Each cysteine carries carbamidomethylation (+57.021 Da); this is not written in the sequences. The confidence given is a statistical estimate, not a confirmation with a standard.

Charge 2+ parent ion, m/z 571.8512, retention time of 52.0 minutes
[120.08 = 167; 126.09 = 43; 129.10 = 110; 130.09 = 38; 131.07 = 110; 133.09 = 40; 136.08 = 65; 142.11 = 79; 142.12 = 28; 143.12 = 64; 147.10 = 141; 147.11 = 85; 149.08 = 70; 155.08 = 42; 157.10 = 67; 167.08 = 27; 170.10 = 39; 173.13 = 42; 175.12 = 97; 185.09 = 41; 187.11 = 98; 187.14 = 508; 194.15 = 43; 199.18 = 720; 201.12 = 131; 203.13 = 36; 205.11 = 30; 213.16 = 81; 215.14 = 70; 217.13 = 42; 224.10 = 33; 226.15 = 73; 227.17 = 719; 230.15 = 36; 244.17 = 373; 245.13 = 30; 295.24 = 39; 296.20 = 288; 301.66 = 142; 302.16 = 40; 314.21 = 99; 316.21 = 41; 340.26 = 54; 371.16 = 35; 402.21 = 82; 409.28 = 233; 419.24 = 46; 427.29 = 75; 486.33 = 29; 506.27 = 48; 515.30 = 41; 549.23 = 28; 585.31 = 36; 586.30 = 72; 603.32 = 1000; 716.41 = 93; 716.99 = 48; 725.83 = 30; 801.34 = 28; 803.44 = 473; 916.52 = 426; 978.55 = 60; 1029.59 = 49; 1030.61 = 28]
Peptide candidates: {"ILISIPSPFR": "near certain, 99%"}
PTMs: none
Formula: C55H91N13O13
Mass error: +1.7 ppm
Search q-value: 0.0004
Source protein: Mucin-2 (Fcgbpl1, E9PVG8)
Residues: 2146-2155
Precursor neutral mass: 1141.688 Da
Peptide ends: one end was not made by the enzyme
Peak annotations: 120.08 [F immonium] | 157.10 [int PS-CO] | 167.08 [int PS-H2O] | 173.13 [int IS-CO] | 175.12 [y1] | 185.09 [int PS] | 199.18 [a2] | 201.12 [int IS] | 217.13 [int PF-CO] | 227.17 [b2] | 245.13 [int PF] | 296.20 [int LIS-H2O] | 302.16 [y5^2+] | 314.21 [int LIS] | 340.26 [b3] | 402.21 [y3-NH3] | 409.28 [b4-H2O] | 419.24 [y3] | 427.29 [b4] | 506.27 [y4] | 515.30 [y9^2+] | 585.31 [y5-H2O] | 586.30 [y5-NH3] | 603.32 [y5] | 716.41 [y6] | 803.44 [y7] | 916.52 [y8] | 1029.59 [y9]

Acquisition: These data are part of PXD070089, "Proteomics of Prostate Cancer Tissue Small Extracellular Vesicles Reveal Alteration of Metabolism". This sample is of Mus musculus origin. The study compares the proteome of small extracellular vesicles isolated from orthotopic prostate tumours in nude mice with those from normal prostate tissue, to find metabolic changes linked to prostate cancer. Tumours came from implanted luciferase-labelled prostate cancer cells, and tissues were harvested after four weeks. The sample: material: prostate tissue small extracellular vesicles; extract: ultracentrifugation with iodixanol density cushion. The proteins were cleaved with trypsin. Fragmentation by HCD; spectra measured on Q Exactive HF.